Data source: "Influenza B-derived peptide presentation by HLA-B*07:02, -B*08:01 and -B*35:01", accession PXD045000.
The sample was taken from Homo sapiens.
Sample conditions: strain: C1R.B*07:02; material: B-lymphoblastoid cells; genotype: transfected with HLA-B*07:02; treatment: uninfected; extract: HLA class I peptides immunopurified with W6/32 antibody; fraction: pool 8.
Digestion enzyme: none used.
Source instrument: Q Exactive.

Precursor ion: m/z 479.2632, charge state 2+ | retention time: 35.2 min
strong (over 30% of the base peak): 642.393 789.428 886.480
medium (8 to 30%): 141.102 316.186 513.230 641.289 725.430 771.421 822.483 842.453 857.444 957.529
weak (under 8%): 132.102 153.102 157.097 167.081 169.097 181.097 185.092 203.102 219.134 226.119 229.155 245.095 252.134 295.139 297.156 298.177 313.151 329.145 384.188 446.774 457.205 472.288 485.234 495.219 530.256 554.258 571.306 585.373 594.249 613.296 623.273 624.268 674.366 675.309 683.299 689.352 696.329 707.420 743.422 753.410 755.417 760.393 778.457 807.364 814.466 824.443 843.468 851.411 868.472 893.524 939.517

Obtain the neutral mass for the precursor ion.
956.512 Da, i.e. (m/z − 1.00728) × 2.

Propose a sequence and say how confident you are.
  APM(+15.99)GIRLSP | 99%

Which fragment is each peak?
141.102 [a2]; 169.097 [b2]; 185.092 [y2-H2O]; 203.102 [y2]; 245.095 [internal PM(+15.99)]; 252.134 [b3-CH4SO]; 298.177 [y3-H2O]; 316.186 [y3]; 472.288 [y4]; 571.306 [internal PM(+15.99)GIR]; 585.373 [y5]; 642.393 [y6]; 725.430 [y7-CH4SO]; 755.417 [b7]; 771.421 [y7-H2O]; 778.457 [b8-CH4SO]; 789.428 [y7]; 822.483 [y8-CH4SO]; 824.443 [b8-H2O]; 842.453 [b8]; 868.472 [y8-H2O]; 886.480 [y8]

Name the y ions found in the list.
y2, y3, y4, y5, y6, y7 and y8.

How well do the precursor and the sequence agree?
Calc. m/z 479.2629, error +0.5 ppm.

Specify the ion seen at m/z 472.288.
The peak at m/z 472.288 is assigned to y4, which represents the last 4 residues (RLSP), charge 1+.